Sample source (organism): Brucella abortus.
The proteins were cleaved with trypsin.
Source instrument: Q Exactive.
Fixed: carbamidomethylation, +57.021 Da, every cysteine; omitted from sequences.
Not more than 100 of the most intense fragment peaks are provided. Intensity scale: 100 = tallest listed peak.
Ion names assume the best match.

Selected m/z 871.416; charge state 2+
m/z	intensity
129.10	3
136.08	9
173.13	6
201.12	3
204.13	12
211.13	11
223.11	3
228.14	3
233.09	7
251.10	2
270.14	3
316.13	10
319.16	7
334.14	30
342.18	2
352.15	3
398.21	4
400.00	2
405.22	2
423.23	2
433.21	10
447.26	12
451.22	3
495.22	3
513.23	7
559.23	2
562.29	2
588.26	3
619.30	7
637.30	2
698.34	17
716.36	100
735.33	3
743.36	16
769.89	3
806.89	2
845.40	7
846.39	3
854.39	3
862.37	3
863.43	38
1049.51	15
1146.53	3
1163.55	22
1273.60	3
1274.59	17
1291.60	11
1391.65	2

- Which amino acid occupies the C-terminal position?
  The residue is lysine (K).

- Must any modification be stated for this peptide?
  No, none.

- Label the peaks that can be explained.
  204.13 [y2], 319.16 [y3], 447.26 [y4], 562.29 [y5], 619.30 [y6], 716.36 [y7], 863.43 [y8], 1049.51 [y9], 1163.55 [y10], 1291.60 [y11], 251.10 [b2], 352.15 [b3], 451.22 [b4], 129.10 [y1-H2O], 698.34 [y7-H2O], 845.40 [y8-H2O], 846.39 [y8-NH3], 1146.53 [y10-NH3], 1273.60 [y11-H2O], 1274.59 [y11-NH3], 637.30 [y11-H2O^2+], 233.09 [b2-H2O], 334.14 [b3-H2O], 433.21 [b4-H2O], 862.37 [b7-NH3], 223.11 [a2], 423.23 [a4], 173.13 [internal TV-CO], 201.12 [internal TV], 228.14 [internal VQ], 342.18 [internal VQN], 398.21 [internal PGDK], 513.23 [internal PGDKD], 136.08 [Y immonium]

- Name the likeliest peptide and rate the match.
  YSTVQNWFPGDKDGK, probability 99%

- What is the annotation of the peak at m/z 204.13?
  It is y2 at m/z 204.13: the last 2 residues (GK), charge 1+.